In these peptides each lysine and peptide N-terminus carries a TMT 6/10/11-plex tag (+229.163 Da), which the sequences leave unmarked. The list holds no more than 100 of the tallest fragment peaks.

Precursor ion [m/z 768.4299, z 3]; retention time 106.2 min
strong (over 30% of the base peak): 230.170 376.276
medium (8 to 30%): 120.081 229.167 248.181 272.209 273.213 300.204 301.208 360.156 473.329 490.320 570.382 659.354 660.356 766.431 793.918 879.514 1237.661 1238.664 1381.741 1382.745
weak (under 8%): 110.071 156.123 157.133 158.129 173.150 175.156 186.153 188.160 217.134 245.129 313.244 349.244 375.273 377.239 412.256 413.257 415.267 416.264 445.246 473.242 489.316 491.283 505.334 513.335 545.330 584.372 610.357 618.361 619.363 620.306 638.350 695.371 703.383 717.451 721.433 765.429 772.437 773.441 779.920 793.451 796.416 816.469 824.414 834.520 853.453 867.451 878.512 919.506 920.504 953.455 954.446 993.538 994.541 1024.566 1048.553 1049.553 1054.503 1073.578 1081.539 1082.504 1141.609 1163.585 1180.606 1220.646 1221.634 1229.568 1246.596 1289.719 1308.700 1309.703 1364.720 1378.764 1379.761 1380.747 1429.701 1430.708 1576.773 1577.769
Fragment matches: F immonium (120.081); whole tag (230.170); a1 (349.244); y1 (376.276); b1 (377.239); y2 (473.329); b2 (491.283); y3 (570.382); a3 (610.357); b3 (638.350); b4 (695.371); y4 (717.451); b9²⁺ (793.918); a5 (796.416); b5 (824.414); b10²⁺ (867.451); b6 (953.455); a7 (1054.503); b7 (1082.504); b8 (1229.568)
Interpretation: FNFGEEEFKFPPK
Confidence: very high, 99%
Mods: only the fixed ones; Theoretical neutral mass: 2302.2606 Da; Error: +3.1 ppm; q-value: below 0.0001; Observed mass: 2302.268 Da; Stretches of unproven order: none

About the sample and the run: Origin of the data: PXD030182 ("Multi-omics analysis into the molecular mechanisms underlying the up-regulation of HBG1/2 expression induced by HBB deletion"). The sample was sourced from Homo sapiens. Experimental condition: strain: HUDEP2; material: cells; mixed conditions: wild type and HBB knockout. Digestion of the proteins employed trypsin. Setup: LTQ Orbitrap, HCD.